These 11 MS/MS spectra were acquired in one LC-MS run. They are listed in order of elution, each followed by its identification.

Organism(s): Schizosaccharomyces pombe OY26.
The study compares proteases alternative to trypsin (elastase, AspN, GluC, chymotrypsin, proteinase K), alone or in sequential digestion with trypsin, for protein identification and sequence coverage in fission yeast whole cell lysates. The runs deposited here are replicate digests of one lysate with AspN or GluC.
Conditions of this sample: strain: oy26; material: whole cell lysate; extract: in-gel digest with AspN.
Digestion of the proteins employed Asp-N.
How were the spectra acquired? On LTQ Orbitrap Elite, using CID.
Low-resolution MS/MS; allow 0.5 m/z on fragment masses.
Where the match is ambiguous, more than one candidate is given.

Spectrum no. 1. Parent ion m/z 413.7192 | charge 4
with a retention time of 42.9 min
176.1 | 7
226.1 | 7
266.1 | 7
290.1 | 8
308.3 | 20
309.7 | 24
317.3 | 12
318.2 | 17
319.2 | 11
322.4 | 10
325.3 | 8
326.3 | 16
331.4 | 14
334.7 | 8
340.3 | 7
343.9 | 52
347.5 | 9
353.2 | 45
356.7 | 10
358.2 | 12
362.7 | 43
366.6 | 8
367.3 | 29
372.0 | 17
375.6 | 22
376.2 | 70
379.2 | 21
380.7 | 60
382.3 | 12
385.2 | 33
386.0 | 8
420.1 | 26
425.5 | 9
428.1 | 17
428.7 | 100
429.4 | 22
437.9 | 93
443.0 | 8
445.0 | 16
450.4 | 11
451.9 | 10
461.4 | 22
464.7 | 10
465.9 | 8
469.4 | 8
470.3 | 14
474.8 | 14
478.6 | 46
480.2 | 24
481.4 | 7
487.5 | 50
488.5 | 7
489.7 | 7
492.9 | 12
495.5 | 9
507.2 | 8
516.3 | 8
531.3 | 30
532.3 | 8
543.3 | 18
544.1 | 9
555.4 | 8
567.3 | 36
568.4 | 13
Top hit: DKKGSYVGIHSTGFR
Confidence: near certain, 99%
Fragment assignments:
| m/z | ion |
|---|---|
| 437.9 | y8²⁺ |
| 487.5 | y9²⁺ |
| 362.7 | b10³⁺ |
| 567.3 | y5 |
| 480.2 | y4 |
| 379.2 | y3 |
| 543.3 | b10²⁺ |
| 474.8 | b9²⁺ |
| 568.4 | y5 M+1 |
| 322.4 | y2 |
| 516.3 | b5 |
| 226.1 | b2-H2O |
| 481.4 | y4 M+1 |
| 340.3 | b6²⁺ |

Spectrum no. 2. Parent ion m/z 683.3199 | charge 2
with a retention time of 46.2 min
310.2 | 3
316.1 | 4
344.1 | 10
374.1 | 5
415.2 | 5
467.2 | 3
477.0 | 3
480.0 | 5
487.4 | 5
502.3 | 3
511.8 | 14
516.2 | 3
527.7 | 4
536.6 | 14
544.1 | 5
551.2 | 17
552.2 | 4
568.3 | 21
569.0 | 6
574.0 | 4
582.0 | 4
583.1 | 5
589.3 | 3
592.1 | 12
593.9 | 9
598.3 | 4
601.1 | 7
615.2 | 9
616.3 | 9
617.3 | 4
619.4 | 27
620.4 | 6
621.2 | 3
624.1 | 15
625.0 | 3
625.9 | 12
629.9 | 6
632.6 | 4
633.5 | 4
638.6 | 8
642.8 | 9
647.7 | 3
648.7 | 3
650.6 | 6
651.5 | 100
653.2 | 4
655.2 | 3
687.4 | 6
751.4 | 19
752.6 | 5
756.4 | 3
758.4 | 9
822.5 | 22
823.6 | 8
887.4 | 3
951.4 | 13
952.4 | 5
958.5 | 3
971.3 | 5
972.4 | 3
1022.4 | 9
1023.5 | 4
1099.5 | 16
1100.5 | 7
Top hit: DDIAEAAERKM[Oxidation]T
Confidence: near certain, 99%
Fragment assignments:
| m/z | ion |
|---|---|
| 822.5 | y7 |
| 568.3 | y10²⁺ |
| 751.4 | y6 |
| 551.2 | y4 |
| 1099.5 | b10 |
| 511.8 | y9²⁺ |
| 951.4 | y8 |
| 625.9 | y11²⁺ |
| 344.1 | b3 |
| 615.2 | b6 |
| 1022.4 | y9 |
| 823.6 | y7 M+1 |
| 1100.5 | b10 M+1 |
| 415.2 | b4 |
| 544.1 | b5 |
| 971.3 | b9 |
| 952.4 | y8 M+1 |
| 552.2 | y4 M+1 |
| 1023.5 | y9 M+1 |
| 316.1 | a3 |
| 516.2 | a5 |
| 972.4 | b9 M+1 |

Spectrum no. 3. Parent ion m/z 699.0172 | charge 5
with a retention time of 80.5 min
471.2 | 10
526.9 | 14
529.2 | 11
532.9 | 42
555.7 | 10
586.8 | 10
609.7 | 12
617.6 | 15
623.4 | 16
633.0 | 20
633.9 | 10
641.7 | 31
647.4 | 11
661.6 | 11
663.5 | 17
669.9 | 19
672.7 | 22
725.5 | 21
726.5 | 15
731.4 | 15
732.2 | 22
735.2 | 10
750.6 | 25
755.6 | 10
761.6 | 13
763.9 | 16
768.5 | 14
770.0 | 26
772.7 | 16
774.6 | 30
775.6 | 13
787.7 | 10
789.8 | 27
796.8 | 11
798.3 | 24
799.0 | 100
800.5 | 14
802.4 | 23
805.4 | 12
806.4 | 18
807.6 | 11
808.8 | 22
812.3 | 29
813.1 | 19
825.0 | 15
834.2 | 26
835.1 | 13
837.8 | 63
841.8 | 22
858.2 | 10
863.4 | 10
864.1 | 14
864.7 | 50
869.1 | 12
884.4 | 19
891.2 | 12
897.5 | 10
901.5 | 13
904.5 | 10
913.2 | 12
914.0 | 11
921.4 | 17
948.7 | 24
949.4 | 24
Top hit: DMRQTVAVGVIKAVEKVAPGAAKVTKAAVKAGAKK
Confidence: very likely, 90%
Fragment assignments:
| m/z | ion |
|---|---|
| 799.0 | y17²⁺ |
| 864.7 | y27³⁺ |
| 532.9 | y17³⁺ |
| 774.6 | y24³⁺ or b23³⁺ |
| 834.2 | y18²⁺ |
| 948.7 | b18²⁺ |
| 802.4 | b7 |
| 731.4 | b6 |
| 901.5 | b8 |
| 913.2 | b17²⁺ |

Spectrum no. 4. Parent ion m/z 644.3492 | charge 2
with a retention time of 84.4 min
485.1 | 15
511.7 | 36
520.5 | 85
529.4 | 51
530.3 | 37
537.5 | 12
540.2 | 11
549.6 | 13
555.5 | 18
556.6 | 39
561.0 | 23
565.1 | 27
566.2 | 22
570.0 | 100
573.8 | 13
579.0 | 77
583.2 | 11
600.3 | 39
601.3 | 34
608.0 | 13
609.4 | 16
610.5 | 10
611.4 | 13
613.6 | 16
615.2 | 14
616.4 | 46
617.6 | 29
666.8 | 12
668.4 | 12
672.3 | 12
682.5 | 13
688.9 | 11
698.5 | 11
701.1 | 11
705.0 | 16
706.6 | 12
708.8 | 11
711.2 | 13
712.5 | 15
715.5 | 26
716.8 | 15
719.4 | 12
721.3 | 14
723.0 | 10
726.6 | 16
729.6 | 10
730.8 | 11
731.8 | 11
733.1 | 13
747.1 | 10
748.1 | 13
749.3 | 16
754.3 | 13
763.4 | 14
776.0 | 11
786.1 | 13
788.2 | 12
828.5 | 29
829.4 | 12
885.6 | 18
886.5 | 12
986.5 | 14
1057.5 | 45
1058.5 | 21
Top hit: DGTEGLVRGTAVI
Confidence: near certain, 99%
Fragment assignments:
| m/z | ion |
|---|---|
| 579.0 | b12²⁺ |
| 529.4 | b11²⁺ |
| 616.4 | y6 |
| 1057.5 | b11 |
| 828.5 | b8 or y8 |
| 715.5 | y7 |
| 1058.5 | b11 M+1 |
| 885.6 | y9 |
| 986.5 | b10 |
| 886.5 | y9 M+1 |
| 672.3 | b7 |

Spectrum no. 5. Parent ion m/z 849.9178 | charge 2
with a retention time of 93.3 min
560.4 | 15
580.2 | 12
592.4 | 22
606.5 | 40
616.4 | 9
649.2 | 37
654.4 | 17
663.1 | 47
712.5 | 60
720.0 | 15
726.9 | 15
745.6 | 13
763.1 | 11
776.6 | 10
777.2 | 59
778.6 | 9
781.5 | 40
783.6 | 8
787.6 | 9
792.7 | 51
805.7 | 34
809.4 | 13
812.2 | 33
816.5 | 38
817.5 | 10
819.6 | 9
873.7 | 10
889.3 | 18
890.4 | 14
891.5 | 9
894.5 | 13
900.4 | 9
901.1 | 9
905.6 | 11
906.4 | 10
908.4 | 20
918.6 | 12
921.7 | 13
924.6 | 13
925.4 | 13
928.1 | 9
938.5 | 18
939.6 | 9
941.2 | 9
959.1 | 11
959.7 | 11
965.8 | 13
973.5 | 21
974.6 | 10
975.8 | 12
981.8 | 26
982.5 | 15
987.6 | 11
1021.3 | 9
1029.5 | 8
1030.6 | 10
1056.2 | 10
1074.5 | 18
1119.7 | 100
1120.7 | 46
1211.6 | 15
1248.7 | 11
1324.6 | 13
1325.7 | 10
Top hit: DMGFEPQIRHIVEGA
Confidence: near certain, 99%
Fragment assignments:
| m/z | ion |
|---|---|
| 1119.7 | y10 |
| 712.5 | b12²⁺ |
| 777.2 | b13²⁺ |
| 792.7 | y14²⁺ |
| 663.1 | b11²⁺ |
| 1120.7 | y10 M+1 |
| 606.5 | b10²⁺ |
| 781.5 | y7 |
| 805.7 | b14²⁺ |
| 1074.5 | b9 |
| 726.9 | y13²⁺ |
| 1211.6 | b10 |
| 560.4 | y10²⁺ |
| 894.5 | y8 |
| 1324.6 | b11 |
| 580.2 | b5 |
| 918.6 | b8 |
| 1248.7 | y11 |
| 1325.7 | b11 M+1 |
| 900.4 | b8-H2O |

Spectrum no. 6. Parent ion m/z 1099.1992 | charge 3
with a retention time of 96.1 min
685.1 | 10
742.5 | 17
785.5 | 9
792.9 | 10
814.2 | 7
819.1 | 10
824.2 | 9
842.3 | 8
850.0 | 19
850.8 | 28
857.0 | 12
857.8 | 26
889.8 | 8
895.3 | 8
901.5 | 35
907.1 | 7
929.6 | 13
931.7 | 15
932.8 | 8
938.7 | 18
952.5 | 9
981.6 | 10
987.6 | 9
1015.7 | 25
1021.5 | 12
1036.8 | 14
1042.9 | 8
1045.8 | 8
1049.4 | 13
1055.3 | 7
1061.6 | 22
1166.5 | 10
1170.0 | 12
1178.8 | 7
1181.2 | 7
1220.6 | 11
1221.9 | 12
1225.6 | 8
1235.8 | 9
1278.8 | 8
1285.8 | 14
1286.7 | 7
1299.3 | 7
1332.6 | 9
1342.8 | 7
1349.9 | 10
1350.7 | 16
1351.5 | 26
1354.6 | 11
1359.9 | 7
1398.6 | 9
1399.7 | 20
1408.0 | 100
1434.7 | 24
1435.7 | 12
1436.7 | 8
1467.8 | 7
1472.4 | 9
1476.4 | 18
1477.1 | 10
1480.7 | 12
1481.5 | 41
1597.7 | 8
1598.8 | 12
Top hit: DTKGPEIRTGLTVGGTDYPISSGHEMIFTTD
Confidence: very likely, 90%
Fragment assignments:
| m/z | ion |
|---|---|
| 1434.7 | y13 |
| 1399.7 | y26²⁺ |
| 850.0 | b17²⁺ |
| 938.7 | b27³⁺ |
| 1476.4 | y28²⁺ |
| 1350.7 | b26²⁺ or b13-H2O |
| 931.7 | b18²⁺ |
| 1036.8 | b20²⁺ |
| 1435.7 | y13 M+1 |
| 857.0 | y15²⁺ |
| 1480.7 | b28²⁺ |
| 1220.6 | b24²⁺ |
| 792.9 | b16²⁺ |
| 685.1 | b13²⁺ |
| 1597.7 | y14 |
| 814.2 | b24³⁺ |

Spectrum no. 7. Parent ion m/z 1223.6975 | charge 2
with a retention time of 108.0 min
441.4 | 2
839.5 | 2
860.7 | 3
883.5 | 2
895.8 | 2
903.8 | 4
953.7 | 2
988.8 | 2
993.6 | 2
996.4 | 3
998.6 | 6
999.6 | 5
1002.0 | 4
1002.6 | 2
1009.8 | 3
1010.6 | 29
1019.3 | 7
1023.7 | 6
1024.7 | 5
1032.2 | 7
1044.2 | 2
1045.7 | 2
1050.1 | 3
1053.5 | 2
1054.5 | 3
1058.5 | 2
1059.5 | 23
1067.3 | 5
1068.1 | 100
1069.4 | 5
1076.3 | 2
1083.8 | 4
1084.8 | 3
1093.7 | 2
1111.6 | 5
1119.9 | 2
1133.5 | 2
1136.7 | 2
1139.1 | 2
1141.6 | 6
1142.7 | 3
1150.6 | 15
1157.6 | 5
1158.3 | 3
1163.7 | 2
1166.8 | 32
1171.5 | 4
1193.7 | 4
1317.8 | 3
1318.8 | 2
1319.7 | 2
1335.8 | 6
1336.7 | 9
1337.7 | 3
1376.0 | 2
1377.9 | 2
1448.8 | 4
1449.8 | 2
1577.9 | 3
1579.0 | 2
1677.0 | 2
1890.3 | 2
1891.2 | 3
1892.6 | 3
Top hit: DIVLVGGSTRIPKVQRLVSDFF
Confidence: very likely, 90%
Fragment assignments:
| m/z | ion |
|---|---|
| 1068.1 | b20²⁺ |
| 1336.7 | b13 |
| 998.6 | b10 |
| 1335.8 | y11 |
| 1111.6 | b11 |
| 999.6 | b10 M+1 |
| 1448.8 | y12 |
| 1317.8 | y11-H2O |
| 1337.7 | b13 M+1 |
| 883.5 | y7 |
| 1319.7 | b13-NH3 |
| 993.6 | y8-H2O |
| 441.4 | b4 |
| 1449.8 | y12 M+1 |

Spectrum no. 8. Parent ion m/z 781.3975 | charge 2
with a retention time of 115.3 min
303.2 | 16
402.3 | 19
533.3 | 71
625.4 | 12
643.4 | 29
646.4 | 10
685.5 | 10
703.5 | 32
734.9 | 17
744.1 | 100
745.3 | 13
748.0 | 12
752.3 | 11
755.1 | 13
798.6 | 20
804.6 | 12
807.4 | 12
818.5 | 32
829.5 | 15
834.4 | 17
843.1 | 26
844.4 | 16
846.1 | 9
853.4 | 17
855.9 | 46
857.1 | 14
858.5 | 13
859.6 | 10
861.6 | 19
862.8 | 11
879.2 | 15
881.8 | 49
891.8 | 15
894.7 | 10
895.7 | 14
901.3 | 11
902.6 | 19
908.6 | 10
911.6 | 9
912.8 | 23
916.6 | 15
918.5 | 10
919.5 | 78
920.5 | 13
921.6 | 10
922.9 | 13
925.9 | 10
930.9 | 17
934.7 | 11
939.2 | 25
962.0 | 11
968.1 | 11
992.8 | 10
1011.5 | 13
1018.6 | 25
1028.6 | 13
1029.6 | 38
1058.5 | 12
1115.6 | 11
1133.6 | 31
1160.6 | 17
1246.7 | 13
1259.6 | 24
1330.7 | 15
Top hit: DSILDVTDGIMVARG
Confidence: near certain, 99%
Fragment assignments:
| m/z | ion |
|---|---|
| 744.1 | b14²⁺ |
| 919.5 | y9 |
| 533.3 | y5 |
| 1029.6 | b10 |
| 703.5 | y7 |
| 818.5 | y8 |
| 1133.6 | y11 |
| 643.4 | b6 |
| 1018.6 | y10 |
| 1259.6 | b12 |
| 402.3 | y4 |
| 1160.6 | b11 |
| 303.2 | y3 |
| 1330.7 | b13 |
| 916.6 | b9 |
| 920.5 | y9 M+1 |
| 1246.7 | y12 |
| 1011.5 | b10-H2O |
| 625.4 | b6-H2O |
| 1115.6 | y11-H2O |
| 646.4 | y6 |

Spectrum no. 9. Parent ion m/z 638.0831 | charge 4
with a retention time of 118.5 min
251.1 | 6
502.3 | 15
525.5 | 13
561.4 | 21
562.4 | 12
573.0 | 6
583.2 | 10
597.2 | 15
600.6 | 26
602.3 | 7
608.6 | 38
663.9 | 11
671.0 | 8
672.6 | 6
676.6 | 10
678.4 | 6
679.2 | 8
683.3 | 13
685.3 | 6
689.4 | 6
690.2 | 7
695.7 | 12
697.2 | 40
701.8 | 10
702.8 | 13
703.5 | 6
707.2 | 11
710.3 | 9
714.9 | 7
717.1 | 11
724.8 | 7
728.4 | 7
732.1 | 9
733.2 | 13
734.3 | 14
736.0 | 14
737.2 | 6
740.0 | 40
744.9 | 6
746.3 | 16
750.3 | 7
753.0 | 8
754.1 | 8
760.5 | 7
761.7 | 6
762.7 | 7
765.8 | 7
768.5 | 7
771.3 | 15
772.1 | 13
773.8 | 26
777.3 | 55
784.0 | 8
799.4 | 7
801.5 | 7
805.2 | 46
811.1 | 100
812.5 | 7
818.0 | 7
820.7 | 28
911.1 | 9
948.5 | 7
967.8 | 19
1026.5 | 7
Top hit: DYSKYYKTIDDLKNQILNLTT
Confidence: very likely, 95%
Fragment assignments:
| m/z | ion |
|---|---|
| 811.1 | b20³⁺ |
| 777.3 | b19³⁺ |
| 697.2 | b11²⁺ |
| 561.4 | y5 |
| 525.5 | b8²⁺ |
| 663.9 | b16³⁺ |
| 701.8 | b17³⁺ |
| 1026.5 | y9-H2O |
| 801.5 | y14²⁺ |
| 948.5 | b7 |
| 251.1 | a2 |

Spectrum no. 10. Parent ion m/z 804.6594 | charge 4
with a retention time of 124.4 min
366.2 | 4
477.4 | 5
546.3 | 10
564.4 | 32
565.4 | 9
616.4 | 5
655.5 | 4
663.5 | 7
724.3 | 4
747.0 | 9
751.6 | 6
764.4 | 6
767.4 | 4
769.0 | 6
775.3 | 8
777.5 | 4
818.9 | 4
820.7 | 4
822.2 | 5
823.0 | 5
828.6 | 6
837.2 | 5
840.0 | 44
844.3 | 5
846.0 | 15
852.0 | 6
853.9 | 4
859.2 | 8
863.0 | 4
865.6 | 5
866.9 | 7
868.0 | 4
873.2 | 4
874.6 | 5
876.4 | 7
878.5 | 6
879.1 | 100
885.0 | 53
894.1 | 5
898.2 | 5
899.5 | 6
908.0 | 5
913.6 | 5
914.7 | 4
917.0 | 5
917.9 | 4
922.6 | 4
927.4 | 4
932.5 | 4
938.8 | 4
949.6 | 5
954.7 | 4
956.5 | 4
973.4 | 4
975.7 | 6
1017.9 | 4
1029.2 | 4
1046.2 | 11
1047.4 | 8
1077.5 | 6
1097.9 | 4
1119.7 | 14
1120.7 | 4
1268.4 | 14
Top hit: DKPFLLSMANAGPNTNGSQFFITTVPTPHL
Confidence: very likely, 90%
Fragment assignments:
| m/z | ion |
|---|---|
| 564.4 | y5 |
| 1268.4 | b24-H2O²⁺ |
| 1119.7 | b21²⁺ |
| 1046.2 | b20²⁺ |
| 546.3 | y5-H2O |
| 565.4 | y5 M+1 |
| 663.5 | y6 |
| 764.4 | y7 |
| 865.6 | y8 |
| 932.5 | b8 |
| 366.2 | y3 |

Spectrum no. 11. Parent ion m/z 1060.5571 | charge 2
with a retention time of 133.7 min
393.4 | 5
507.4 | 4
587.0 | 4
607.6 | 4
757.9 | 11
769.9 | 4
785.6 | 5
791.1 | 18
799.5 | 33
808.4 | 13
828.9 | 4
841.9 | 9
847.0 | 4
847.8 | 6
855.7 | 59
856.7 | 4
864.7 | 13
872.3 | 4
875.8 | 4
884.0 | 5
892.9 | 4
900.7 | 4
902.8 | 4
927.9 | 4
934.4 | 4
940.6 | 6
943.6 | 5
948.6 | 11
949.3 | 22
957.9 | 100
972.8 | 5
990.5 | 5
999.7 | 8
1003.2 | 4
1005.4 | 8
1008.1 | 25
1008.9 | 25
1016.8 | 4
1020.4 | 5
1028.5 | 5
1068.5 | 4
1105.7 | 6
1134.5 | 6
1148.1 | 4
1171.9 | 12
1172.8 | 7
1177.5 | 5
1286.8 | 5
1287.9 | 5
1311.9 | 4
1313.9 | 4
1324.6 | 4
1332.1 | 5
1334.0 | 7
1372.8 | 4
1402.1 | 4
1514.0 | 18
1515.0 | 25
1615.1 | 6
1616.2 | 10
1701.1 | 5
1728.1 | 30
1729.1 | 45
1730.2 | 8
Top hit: DSTLIMQLLRDNLTLWTS
Confidence: near certain, 99%
Fragment assignments:
| m/z | ion |
|---|---|
| 957.9 | b16²⁺ |
| 855.7 | b15-H2O²⁺ |
| 1728.1 | b15 |
| 1008.1 | b17²⁺ |
| 949.3 | y8 or b16-NH3²⁺ |
| 1514.0 | b13 |
| 864.7 | b15²⁺ |
| 808.4 | b14²⁺ |
| 1171.9 | b10 |
| 1172.8 | b10 M+1 |
| 1105.7 | y9 |
| 1615.1 | b14 |
| 1286.8 | b11 |
| 393.4 | y3 |
| 1287.9 | b11 M+1 |
| 1372.8 | a12 |
| 1003.2 | y17²⁺ |
| 1313.9 | y11-H2O |
| 607.6 | y5 |
| 902.8 | b8 |